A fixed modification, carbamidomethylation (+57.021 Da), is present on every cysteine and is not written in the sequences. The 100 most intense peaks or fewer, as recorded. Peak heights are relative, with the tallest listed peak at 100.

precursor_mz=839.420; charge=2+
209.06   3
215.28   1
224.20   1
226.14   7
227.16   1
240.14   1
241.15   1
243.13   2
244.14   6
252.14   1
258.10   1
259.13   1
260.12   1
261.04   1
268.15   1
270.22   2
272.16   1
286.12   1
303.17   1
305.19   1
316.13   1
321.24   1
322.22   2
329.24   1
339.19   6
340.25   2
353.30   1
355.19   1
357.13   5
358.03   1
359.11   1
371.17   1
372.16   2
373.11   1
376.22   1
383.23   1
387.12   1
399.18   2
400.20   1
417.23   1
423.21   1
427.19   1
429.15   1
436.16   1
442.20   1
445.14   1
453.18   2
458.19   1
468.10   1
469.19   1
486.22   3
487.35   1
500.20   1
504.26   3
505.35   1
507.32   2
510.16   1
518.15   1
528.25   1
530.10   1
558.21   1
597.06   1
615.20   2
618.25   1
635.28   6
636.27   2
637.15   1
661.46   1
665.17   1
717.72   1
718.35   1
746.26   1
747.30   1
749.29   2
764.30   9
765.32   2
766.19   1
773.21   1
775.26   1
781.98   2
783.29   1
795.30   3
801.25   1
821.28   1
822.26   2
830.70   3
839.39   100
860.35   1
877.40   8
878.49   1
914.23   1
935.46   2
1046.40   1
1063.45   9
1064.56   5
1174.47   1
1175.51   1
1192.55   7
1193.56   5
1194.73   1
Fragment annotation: y2 +RK (303.17), y3 +N (417.23), y4 +S (504.26), y5 +M (635.28), y6 +E (764.30), y7 +I (877.40), y8 +W (1063.45), y9 +E (1192.55), y10++ +E (661.46), y12++ +KL (781.98), b2 +DK (244.14), b3 +L (357.13), b4 +E (486.22), b5 +E (615.20), b6 +W (801.25), b9 +IEM (1174.47), y2-NH3 (286.12), y3-H2O (399.18), y5-NH3 (618.25), y6-NH3 (747.30), y7-NH3 (860.35), y9-NH3 (1175.51), b2-H2O (226.14), b3-H2O (339.19), b6-H2O (783.29), a3 (329.24), a4 (458.19), b3 13C (358.03), b4 13C (487.35), y4 13C (505.35), y5 13C (636.27), y6 13C (765.32), y7 13C (878.49), y8 13C (1064.56), y9 13C (1193.56)
ID: DKLEEWIEMSNRK
Match confidence: 0.99
Monoisotopic mass: 1676.8192 Da
Explained intensity: 38%
Cleavages seen: 11 of 12
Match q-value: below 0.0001
Source protein: General stress protein 13 (yugI, P80870)
Location: 113-125
Organism: Bacillus subtilis
Measured neutral mass: 1676.825 Da
Order not fixed by the main ion series: R12-K13

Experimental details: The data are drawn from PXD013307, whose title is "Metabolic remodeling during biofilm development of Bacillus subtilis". This one is from Bacillus subtilis subsp. subtilis NCIB 3610 = ATCC 6051 = DSM 10. Conditions of this sample: strain: NCIB 3610; material: pellicle biofilm cells; time: 28 h. Protease for the digest: trypsin. Spectra were acquired by HCD fragmentation. Fragment tolerance: 0.5 m/z.